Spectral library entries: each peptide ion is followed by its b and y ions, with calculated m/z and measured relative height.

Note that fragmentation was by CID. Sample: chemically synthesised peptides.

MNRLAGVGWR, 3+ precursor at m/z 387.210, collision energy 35
'175.119': 27 = y1
'181.103': 3 = y2++
'209.614': 64 = y3++
'246.091': 20 = b2
'258.142': 33 = b4++
'259.148': 68 = y4++
'287.658': 67 = y5++
'293.660': 153 = b5++
'322.171': 50 = b6++
'323.177': 29 = y6++
'361.198': 79 = y2
'371.705': 466 = b7++
'379.719': 4 = y7++
'400.216': 17 = b8++
'402.192': 32 = b3
'418.220': 968 = y3
'457.770': 140 = y8++
'493.255': 8 = b9++
'514.791': 999 = y9++
'515.276': 999 = b4
'517.288': 63 = y4
'574.310': 337 = y5
'586.313': 147 = b5
'643.334': 111 = b6
'645.347': 58 = y6
'742.403': 29 = b7
'758.431': 3 = y7
'799.424': 1 = b8

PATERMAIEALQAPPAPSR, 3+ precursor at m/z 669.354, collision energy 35
'262.151': 26 = y2
'264.150': 10 = y5++
'270.145': 3 = b3
'312.677': 229 = y6++
'348.195': 19 = y7++
'359.204': 107 = y3
'379.187': 10 = b7++
'399.187': 14 = b4
'430.241': 26 = y4
'500.250': 31 = b9++
'504.285': 25 = y10++
'527.294': 103 = y5
'535.769': 145 = b10++
'555.289': 20 = b5
'592.311': 115 = b11++
'624.346': 866 = y6
'625.349': 279 = y12++
'656.340': 411 = b12++
'660.867': 169 = y13++
'686.329': 7 = b6
'691.858': 999 = b13++
'695.383': 161 = y7
'726.387': 25 = y14++
'740.385': 65 = b14++
'757.366': 28 = b7
'804.438': 19 = y15++
'823.442': 171 = y8
'824.430': 366 = b16++
'868.959': 18 = y16++
'870.450': 43 = b8
'872.956': 64 = b17++
'916.472': 10 = b18++
'919.483': 9 = y17++
'936.526': 18 = y9
'999.493': 27 = b9
'1007.563': 8 = y10
'1070.530': 37 = b10
'1136.606': 11 = y11
'1183.614': 22 = b11
'1311.673': 9 = b12
'1320.727': 1 = y13
'1382.710': 82 = b13

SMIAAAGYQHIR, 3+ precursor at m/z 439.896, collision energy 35
'175.119': 4 = y1
'213.135': 1 = y3++
'219.080': 112 = b2
'277.164': 1 = y4++
'288.203': 3 = y2
'332.164': 47 = b3
'358.696': 4 = y5++
'387.206': 20 = y6++
'403.201': 19 = b4
'422.725': 47 = y7++
'425.262': 9 = y3
'458.243': 65 = y8++
'474.238': 6 = b5
'493.762': 242 = y9++
'515.742': 1 = b10++
'545.275': 7 = b6
'550.304': 999 = y10++
'553.320': 3 = y4
'572.284': 2 = b11++
'602.297': 3 = b7
'615.824': 12 = y11++
'716.384': 1 = y5
'765.360': 2 = b8
'773.405': 2 = y6
'915.480': 1 = y8

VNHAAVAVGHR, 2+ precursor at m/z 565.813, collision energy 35
'175.119': 25 = y1
'214.119': 8 = b2
'247.130': 1 = b5++
'270.156': 1 = y5++
'312.178': 24 = y2
'319.690': 2 = y6++
'351.178': 254 = b3
'355.209': 1 = y7++
'369.199': 204 = y3
'390.727': 10 = y8++
'410.227': 1 = b9++
'422.215': 206 = b4
'459.257': 999 = y9++
'468.268': 129 = y4
'493.252': 180 = b5
'516.278': 173 = y10++
'539.305': 393 = y5
'592.320': 180 = b6
'638.373': 286 = y6
'663.357': 112 = b7
'709.410': 647 = y7
'762.426': 149 = b8
'780.448': 490 = y8
'819.447': 47 = b9
'917.506': 82 = y9
'956.506': 62 = b10
'1031.549': 1 = y10

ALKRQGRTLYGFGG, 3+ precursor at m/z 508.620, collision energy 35
'157.115': 5 = b3++
'185.128': 12 = b2
'235.166': 1 = b4++
'280.129': 15 = y3
'299.195': 1 = b5++
'313.223': 1 = b3
'337.151': 5 = y4
'405.756': 5 = b7++
'435.727': 2 = y8++
'469.325': 2 = b4
'500.214': 16 = y5
'512.822': 1 = b9++
'528.267': 1 = y10++
'594.354': 44 = b10++
'597.383': 1 = b5
'606.318': 8 = y11++
'613.298': 1 = y6
'622.865': 147 = b11++
'654.405': 1 = b6
'670.365': 43 = y12++
'696.399': 999 = b12++
'714.346': 1 = y7
'724.910': 172 = b13++
'726.907': 6 = y13++
'810.506': 1 = b7
'870.447': 1 = y8
'927.468': 1 = y9
'1055.527': 1 = y10

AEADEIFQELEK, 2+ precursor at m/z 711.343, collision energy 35
'201.087': 20 = b2
'272.124': 54 = b3
'276.155': 62 = y2
'387.151': 79 = b4
'389.239': 92 = y3
'397.208': 3 = y6++
'516.194': 127 = b5
'518.271': 257 = y8++
'518.282': 257 = y4
'575.785': 2 = y9++
'629.278': 364 = b6
'646.341': 330 = y5
'675.825': 28 = y11++
'776.346': 168 = b7
'793.409': 999 = y6
'904.405': 134 = b8
'906.493': 393 = y7
'1033.447': 80 = b9
'1035.536': 178 = y8
'1146.531': 117 = b10
'1150.563': 178 = y9
'1221.600': 278 = y10
'1275.574': 124 = b11
'1350.642': 1 = y11

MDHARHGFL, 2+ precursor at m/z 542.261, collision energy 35
'228.089': 4 = b4++
'237.129': 2 = y4++
'247.075': 7 = b2
'279.170': 17 = y2
'306.140': 2 = b5++
'315.180': 3 = y5++
'336.192': 9 = y3
'350.698': 4 = y6++
'374.669': 22 = b6++
'384.134': 46 = b3
'403.180': 101 = b7++
'419.228': 999 = y7++
'455.171': 49 = b4
'473.251': 65 = y4
'476.714': 503 = b8++
'476.741': 503 = y8++
'611.272': 76 = b5
'629.352': 91 = y5
'700.389': 144 = y6
'748.331': 57 = b6
'805.352': 34 = b7
'837.448': 29 = y7
'952.421': 18 = b8
'952.475': 18 = y8

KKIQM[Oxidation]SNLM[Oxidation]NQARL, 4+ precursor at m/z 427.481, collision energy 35
'129.102': 38 = b2++
'132.102': 24 = y1
'180.124': 10 = y3++
'215.797': 1 = b5+++
'244.153': 22 = y4++
'257.197': 5 = b2
'282.822': 7 = b7+++
'288.203': 67 = y2
'301.174': 108 = y5++
'323.191': 5 = b5++
'359.240': 704 = y3
'366.707': 87 = b6++
'369.528': 844 = b9+++
'374.692': 107 = y6++
'407.542': 818 = b10+++
'423.729': 2 = b7++
'431.234': 4 = y7++
'450.229': 999 = b11+++
'473.908': 57 = b12+++
'480.271': 543 = b8++
'487.299': 120 = y4
'488.256': 43 = y8++
'498.340': 12 = b4
'525.941': 181 = b13+++
'526.941': 68 = y13+++
'553.788': 423 = b9++
'601.342': 389 = y5
'605.289': 4 = y10++
'610.810': 89 = b10++
'645.375': 3 = b5
'669.319': 6 = y11++
'674.839': 8 = b11++
'710.358': 1 = b12++
'732.407': 9 = b6
'748.377': 10 = y6
'861.461': 1 = y7
'959.534': 1 = b8

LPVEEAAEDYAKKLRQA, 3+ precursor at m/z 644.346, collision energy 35
'187.611': 1 = y3++
'211.144': 22 = b2
'218.114': 3 = y2
'244.153': 2 = y4++
'308.200': 16 = y5++
'310.213': 23 = b3
'372.248': 27 = y6++
'374.215': 26 = y3
'407.767': 15 = y7++
'439.255': 27 = b4
'487.299': 72 = y4
'489.298': 234 = y8++
'546.812': 49 = y9++
'568.298': 72 = b5
'611.333': 79 = y10++
'615.394': 191 = y5
'639.335': 1 = b6
'646.852': 22 = y11++
'682.370': 139 = y12++
'710.372': 19 = b7
'722.870': 16 = b13++
'743.489': 45 = y6
'746.891': 401 = y13++
'779.412': 15 = b14++
'811.413': 999 = y14++
'814.526': 30 = y7
'839.415': 18 = b8
'857.462': 18 = b15++
'860.947': 930 = y15++
'909.473': 289 = y16++
'921.491': 33 = b16++
'954.441': 45 = b9
'977.589': 24 = y8
'1092.616': 10 = y9
'1117.505': 7 = b10
'1188.542': 9 = b11
'1221.659': 3 = y10
'1292.696': 3 = y11
'1316.637': 2 = b12
'1363.733': 1 = y12
'1444.732': 1 = b13
'1492.775': 1 = y13
'1557.816': 1 = b14
'1621.818': 1 = y14

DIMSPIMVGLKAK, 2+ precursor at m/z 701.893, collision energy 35
'218.150': 17 = y2
'229.118': 85 = b2
'308.213': 1 = y6++
'346.245': 41 = y3
'360.159': 103 = b3
'430.275': 14 = y8++
'447.191': 109 = b4
'459.329': 17 = y4
'478.802': 201 = y9++
'516.350': 173 = y5
'522.318': 349 = y10++
'544.244': 17 = b5
'587.838': 669 = y11++
'593.322': 14 = b11++
'615.419': 133 = y6
'628.841': 13 = b12++
'644.380': 256 = y12++
'657.328': 41 = b6
'746.459': 147 = y7
'788.368': 26 = b7
'859.543': 54 = y8
'887.437': 60 = b8
'944.458': 18 = b9
'956.596': 999 = y9
'1043.628': 433 = y10
'1057.542': 40 = b10
'1174.669': 227 = y11
'1185.637': 10 = b11
'1256.674': 44 = b12

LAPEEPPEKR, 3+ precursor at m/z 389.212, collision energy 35
'152.111': 5 = y2++
'175.119': 6 = y1
'185.128': 999 = b2
'265.158': 3 = y4++
'282.181': 8 = b3
'303.214': 31 = y2
'313.685': 150 = y5++
'378.206': 75 = y6++
'411.224': 10 = b4
'432.257': 1 = y3
'442.727': 56 = y7++
'526.772': 160 = y9++
'529.309': 5 = y4
'540.266': 33 = b5
'626.362': 18 = y5
'637.319': 1 = b6
'755.405': 9 = y6
'863.415': 1 = b8
'884.447': 1 = y7